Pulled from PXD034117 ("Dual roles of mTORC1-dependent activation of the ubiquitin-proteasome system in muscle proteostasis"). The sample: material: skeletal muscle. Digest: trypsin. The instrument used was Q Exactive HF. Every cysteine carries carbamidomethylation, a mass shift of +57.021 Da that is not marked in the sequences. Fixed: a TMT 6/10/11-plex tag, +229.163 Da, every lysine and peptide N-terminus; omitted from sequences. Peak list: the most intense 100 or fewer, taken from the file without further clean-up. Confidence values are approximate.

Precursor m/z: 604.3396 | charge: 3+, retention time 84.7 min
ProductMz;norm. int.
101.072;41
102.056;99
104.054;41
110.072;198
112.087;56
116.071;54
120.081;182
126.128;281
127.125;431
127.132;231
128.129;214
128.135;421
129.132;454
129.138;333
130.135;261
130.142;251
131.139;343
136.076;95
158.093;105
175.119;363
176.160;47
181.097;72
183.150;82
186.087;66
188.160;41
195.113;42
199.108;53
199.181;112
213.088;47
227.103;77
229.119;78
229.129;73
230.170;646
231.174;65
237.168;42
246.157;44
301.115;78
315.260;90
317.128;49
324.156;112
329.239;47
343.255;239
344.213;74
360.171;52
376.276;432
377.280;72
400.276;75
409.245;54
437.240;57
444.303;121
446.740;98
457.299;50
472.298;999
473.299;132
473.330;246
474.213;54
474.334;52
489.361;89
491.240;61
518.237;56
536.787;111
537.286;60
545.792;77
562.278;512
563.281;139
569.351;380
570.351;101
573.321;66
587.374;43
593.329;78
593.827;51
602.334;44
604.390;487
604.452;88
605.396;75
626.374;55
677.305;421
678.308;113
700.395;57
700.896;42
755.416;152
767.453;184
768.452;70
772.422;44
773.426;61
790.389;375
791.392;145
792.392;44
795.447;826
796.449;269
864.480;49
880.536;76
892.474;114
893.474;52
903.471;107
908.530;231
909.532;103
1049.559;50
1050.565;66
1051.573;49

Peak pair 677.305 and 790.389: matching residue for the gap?
Observed difference: 113.084. Matching residue: leucine or isoleucine (L/I). Residue mass: 113.084.

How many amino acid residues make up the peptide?
A total of 14 residues.

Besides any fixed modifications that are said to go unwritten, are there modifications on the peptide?
The answer is no.

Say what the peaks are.
102.056 -> imm. E; 104.054 -> imm. M; 112.087 -> imm. R-NH3; 126.128 -> reporter ion; 127.125 -> reporter ion; 127.132 -> reporter ion; 128.129 -> reporter ion; 128.135 -> reporter ion; 129.132 -> reporter ion; 129.138 -> reporter ion; 130.135 -> reporter ion; 130.142 -> reporter ion; 131.139 -> reporter ion; 158.093 -> y1-NH3; 175.119 -> y1; 186.087 -> int(AN); 195.113 -> int(PP); 199.108 -> int(EP-CO); 227.103 -> int(EP); 229.119 -> int(LD); 229.129 -> y2-NH3; 230.170 -> intact tag; 231.174 -> intact tag isotope; 246.157 -> y2; 301.115 -> int(DAN); 315.260 -> a1; 317.128 -> int(ANM); 324.156 -> int(EPP); 343.255 -> b1; 360.171 -> y3-NH3; 437.240 -> int(PPEL); 444.303 -> a2; 472.298 -> b2; 473.299 -> b2 isotope; 474.213 -> y4-NH3; 491.240 -> y4; 562.278 -> y5; 563.281 -> y5 isotope; 569.351 -> b3; 570.351 -> b3 isotope; 677.305 -> y6; 678.308 -> y6 isotope; 767.453 -> a5; 768.452 -> a5 isotope; 790.389 -> y7; 791.392 -> y7 isotope; 792.392 -> y7 2nd isotope; 795.447 -> b5; 796.449 -> b5 isotope; 880.536 -> a6; 903.471 -> y8; 908.530 -> b6; 909.532 -> b6 isotope

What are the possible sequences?
LEPPELILDANMAR
Assignment confidence: 99%

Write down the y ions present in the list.
y1, y2, y4, y5, y6, y7 and y8.

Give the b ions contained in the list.
b1, b2, b3, b5 and b6.